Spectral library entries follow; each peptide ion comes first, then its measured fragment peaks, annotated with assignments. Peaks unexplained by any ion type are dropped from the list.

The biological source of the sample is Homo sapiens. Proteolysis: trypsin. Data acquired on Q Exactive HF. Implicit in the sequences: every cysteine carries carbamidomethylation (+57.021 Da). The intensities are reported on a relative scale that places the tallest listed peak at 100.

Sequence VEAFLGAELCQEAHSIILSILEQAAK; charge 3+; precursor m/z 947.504
147.112	35	y1
200.138	9	y2-H2O
201.123	60	a2
218.152	11	y2
229.117	100	b2
242.149	14	internal-LGA
258.107	12	internal-GAE
289.184	9	y3
300.155	93	b3
348.152	13	internal-EAF
371.190	12	internal-LEQ
417.247	14	y4
461.238	10	internal-EAFL
546.287	8	y5
659.372	11	y6
859.487	16	y8
972.576	12	y9
1026.009	10	b19-H2O(2+)
1085.647	30	y10
1197.624	9	y22(2+)
1285.754	15	y12
1493.878	12	y14
Reliability: confident, 99%

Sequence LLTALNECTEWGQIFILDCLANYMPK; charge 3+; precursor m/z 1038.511
147.112	24	y1
159.091	63	imm W
186.086	21	internal-GQ
199.180	21	a2
214.155	5	internal-QI-CO
226.155	16	y2-H2O
227.175	17	b2
233.163	22	internal-IF-CO
242.149	5	internal-QI
244.165	100	y2
261.158	21	internal-IF
276.064	4	internal-DC
286.176	6	internal-LTA
299.170	7	internal-ALN
310.213	8	b3-H2O
328.223	7	b3
345.156	5	internal-CLA
372.165	22	internal-WGQ
374.243	5	internal-IFI
375.206	32	y3
381.248	14	b4-H2O
399.259	18	b4
460.185	5	internal-DCLA
494.331	4	b5-H2O
512.343	8	b5
538.272	10	y4
652.309	22	y5
723.350	29	y6
738.413	6	b7-NH3
755.427	7	b7
836.430	14	y7
996.452	21	y8
1111.494	58	y9
1127.532	15	b10-H2O
1128.513	15	b10-NH3
1145.560	34	b10
1224.582	53	y10
1331.618	14	b11
1337.639	20	y11
1484.731	26	y12
1516.697	12	b13
1597.784	4	y13
Reliability: confident, 99%

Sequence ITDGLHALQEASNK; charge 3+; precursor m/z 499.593
147.112	97	y1
187.144	94	a2
197.128	21	b2-H2O
215.139	50	b2
244.130	18	y2-NH3
261.157	25	y2
274.103	27	internal-TDG
308.171	20	internal-GLH
348.189	49	y3
419.225	48	y4
423.196	19	internal-DGLH
548.265	26	y5
708.364	24	b7
789.414	53	y7
860.440	100	y8
997.509	43	y9
Reliability: confident, 98%